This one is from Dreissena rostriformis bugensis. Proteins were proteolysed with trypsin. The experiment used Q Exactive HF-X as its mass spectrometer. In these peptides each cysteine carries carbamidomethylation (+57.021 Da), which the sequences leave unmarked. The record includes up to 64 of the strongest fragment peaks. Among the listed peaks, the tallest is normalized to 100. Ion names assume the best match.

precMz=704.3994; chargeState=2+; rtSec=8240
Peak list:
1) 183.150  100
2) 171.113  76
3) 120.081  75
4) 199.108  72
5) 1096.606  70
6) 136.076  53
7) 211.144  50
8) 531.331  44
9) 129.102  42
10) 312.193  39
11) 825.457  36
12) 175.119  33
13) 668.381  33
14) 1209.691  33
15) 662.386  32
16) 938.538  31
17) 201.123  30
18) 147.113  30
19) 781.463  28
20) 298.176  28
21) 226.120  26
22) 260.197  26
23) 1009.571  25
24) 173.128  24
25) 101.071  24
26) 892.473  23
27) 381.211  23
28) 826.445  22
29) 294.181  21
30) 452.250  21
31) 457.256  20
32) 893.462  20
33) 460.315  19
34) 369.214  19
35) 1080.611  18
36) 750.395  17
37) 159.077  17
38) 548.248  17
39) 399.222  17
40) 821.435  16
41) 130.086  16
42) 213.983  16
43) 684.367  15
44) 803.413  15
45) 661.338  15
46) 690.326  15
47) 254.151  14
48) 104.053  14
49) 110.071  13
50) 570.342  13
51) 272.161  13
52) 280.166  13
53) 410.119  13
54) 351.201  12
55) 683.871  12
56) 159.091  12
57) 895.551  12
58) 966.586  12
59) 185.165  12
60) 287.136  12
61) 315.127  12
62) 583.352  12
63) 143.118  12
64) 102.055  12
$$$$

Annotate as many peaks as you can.
171.113,a2
199.108,b2
1096.606,y10
136.076,immonium Y
129.102,y1-18
312.193,b3
825.457,y7
1209.691,y11
662.386,y6
938.538,y8
147.113,y1
298.176,PLS internal
260.197,y2
1009.571,y9
381.211,b4-18
294.181,b3-18
452.250,b5-18
460.315,y4
369.214,PLSA internal
399.222,b4
130.086,y1-17
254.151,LSA-18 internal
104.053,immonium M
272.161,LSA internal
280.166,PLS-18 internal
583.352,b6

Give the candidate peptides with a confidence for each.
TPLSALYMASLIK (0.99)

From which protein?
Omega-crystallin (DPMN_137936, A0A9D4G6D6, Dreissena polymorpha), residues 189 to 201.